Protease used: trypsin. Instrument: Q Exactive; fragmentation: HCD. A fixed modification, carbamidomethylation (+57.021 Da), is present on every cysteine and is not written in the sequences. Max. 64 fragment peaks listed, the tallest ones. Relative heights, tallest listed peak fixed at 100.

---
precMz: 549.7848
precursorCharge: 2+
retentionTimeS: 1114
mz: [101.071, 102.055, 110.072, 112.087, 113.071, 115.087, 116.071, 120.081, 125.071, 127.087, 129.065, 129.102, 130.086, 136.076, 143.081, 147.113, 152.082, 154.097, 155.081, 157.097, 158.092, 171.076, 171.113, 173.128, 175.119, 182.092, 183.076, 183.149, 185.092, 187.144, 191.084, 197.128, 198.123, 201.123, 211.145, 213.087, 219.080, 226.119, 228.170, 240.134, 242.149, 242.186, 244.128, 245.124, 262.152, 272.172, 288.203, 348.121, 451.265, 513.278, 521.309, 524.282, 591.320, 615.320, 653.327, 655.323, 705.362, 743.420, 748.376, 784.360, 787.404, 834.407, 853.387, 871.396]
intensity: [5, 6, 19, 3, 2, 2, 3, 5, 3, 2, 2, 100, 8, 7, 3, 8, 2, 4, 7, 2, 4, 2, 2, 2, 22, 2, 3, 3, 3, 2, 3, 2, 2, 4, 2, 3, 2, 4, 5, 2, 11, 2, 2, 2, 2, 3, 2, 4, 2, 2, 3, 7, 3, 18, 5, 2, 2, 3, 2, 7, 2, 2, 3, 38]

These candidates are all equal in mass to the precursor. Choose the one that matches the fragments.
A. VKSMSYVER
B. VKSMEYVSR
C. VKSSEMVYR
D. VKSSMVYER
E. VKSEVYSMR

B, peptide VKSMEYVSR.

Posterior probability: 0.99
Fragment ions:
imm. E	102.06
imm. R-NH3	112.09
imm. Y	136.08
y1-NH3	158.09
y1	175.12
b2-NH3	211.15
b2	228.17
y2-NH3	245.12
y2	262.15
internal SME	348.12
y4	524.28
y5	653.33
y6	784.36
y7-H2O	853.39
y7	871.40